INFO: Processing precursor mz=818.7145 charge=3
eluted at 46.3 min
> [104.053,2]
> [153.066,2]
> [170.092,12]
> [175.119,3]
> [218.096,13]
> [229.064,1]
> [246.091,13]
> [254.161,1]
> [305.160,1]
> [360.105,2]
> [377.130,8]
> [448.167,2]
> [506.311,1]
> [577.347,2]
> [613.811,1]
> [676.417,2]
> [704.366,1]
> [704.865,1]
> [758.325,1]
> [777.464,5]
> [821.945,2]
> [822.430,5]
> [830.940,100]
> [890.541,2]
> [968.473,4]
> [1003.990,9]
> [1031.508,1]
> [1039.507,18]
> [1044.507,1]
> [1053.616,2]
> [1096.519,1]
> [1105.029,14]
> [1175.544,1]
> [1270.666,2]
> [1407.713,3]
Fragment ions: y1 (175.12) | y4 (506.31) | y5 (577.35) | y6 (676.42) | y7 (777.46) | y8 (890.54) | y9 (1053.62) | y11 (1270.67) | y12 (1407.71) | y12++ (704.37) | y14++ (830.94) | y16++ (968.47) | y17++ (1003.99) | y18++ (1039.51) | y19++ (1105.03) | b2 (246.09) | b3 (377.13) | b4 (448.17) | y2-NH3 (305.16) | y14-H2O++ (821.95) | y14-NH3++ (822.43) | y19-NH3++ (1096.52) | b2-NH3 (229.06) | b3-NH3 (360.11) | a2 (218.10) | internal PR (254.16) | imm. M (104.05) | y12++ isotope (704.87)
Putative peptide: NMMAAC(+57.02)DPRHGC(+57.02)YLTVAAIFR 0.99
Monoisotopic mass: 2453.1225 Da; Share of listed intensity explained: 92%

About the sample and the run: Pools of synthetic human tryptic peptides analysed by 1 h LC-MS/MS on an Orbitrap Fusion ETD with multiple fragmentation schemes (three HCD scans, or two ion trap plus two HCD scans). Conditions of this sample: run type: standard. MS/MS fragmentation: HCD. The peptides are synthetic standards.